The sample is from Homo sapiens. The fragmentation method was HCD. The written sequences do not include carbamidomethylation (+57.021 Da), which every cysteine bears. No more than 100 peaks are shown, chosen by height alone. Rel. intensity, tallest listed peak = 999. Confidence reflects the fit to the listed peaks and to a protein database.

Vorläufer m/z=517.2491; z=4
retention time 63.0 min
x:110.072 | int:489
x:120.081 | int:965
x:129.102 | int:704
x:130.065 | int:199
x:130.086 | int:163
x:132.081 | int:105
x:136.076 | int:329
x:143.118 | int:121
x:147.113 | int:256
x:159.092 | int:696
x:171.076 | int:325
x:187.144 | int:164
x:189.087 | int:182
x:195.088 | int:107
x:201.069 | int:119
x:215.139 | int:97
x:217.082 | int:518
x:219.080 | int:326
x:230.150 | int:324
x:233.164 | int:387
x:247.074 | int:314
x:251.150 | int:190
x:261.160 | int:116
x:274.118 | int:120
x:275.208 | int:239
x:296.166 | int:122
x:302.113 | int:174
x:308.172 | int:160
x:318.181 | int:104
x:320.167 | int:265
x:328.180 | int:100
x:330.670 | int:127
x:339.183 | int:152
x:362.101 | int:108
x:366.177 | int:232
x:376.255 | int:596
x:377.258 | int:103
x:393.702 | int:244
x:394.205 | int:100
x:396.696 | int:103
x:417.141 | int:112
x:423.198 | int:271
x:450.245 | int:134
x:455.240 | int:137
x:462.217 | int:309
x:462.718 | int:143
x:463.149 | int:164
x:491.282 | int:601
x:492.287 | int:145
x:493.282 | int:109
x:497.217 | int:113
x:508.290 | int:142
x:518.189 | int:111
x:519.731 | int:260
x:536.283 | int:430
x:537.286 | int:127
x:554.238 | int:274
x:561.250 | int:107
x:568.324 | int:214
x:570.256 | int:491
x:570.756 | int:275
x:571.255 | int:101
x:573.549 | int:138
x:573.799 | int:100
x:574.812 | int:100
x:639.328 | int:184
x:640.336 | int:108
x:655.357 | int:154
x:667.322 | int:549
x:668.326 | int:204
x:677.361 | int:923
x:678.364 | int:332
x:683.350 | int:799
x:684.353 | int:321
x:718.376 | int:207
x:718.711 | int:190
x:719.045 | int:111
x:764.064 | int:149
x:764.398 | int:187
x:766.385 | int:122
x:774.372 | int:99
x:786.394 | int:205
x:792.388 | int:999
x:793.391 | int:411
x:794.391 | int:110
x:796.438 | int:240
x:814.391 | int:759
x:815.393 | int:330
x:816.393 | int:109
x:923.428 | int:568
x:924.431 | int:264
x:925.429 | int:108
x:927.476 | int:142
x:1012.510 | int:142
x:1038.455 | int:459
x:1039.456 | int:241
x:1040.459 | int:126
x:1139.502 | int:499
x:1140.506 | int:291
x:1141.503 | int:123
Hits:
- MDLHGLFITDMDWDTKK (prob. 0.99)
Chemical formula: C92H140N22O28S2
Monoisotopic mass: 2064.9649 Da
Taxon: Homo sapiens
Precursor neutral mass: 2064.967 Da
Stretches of unproven order: M1-D2, L3-H4
Assigned peaks:
147.113  y1 +K
275.208  y2 +K
376.255  y3 +T
491.282  y4 +D
677.361  y5 +W
339.183  y5++
792.388  y6 +D
396.696  y6++
923.428  y7 +M
462.217  y7++
1038.455  y8 +D
519.731  y8++
1139.502  y9 +T
570.256  y9++
247.074  b2 +MD
497.217  b4 +LH
554.238  b5 +G
667.322  b6 +L
814.391  b7 +F
927.476  b8 +I
129.102  y1-H2O
130.086  y1-NH3
330.670  y5-NH3++
774.372  y6-H2O
561.250  y9-H2O++
455.240  b8-H2O++
219.080  a2
639.328  a6
786.394  a7
187.144  internal-IT-CO
189.087  internal-TD-CO
195.088  internal-HG
215.139  internal-IT
217.082  internal-TD
230.150  internal-TK
233.164  internal-LF-CO
251.150  internal-LH
261.160  internal-LF
274.118  internal-DW-CO
302.113  internal-DW
308.172  internal-LHG
318.181  internal-GLF
362.101  internal-DMD
366.177  internal-DLH
417.141  internal-DWD
423.198  internal-DLHG
463.149  internal-TDMD
518.189  internal-DWDT
110.072  H immonium
120.081  F immonium
159.092  W immonium
377.258  y3 isotope
462.718  y7++ isotope
492.287  y4 isotope
570.756  y9++ isotope
571.255  y9++ 2nd isotope
640.336  a6 isotope
668.326  b6 isotope
678.364  y5 isotope
793.391  y6 isotope
794.391  y6 2nd isotope
815.393  b7 isotope
816.393  b7 2nd isotope
924.431  y7 isotope
925.429  y7 2nd isotope
1039.456  y8 isotope
1040.459  y8 2nd isotope
1140.506  y9 isotope
1141.503  y9 2nd isotope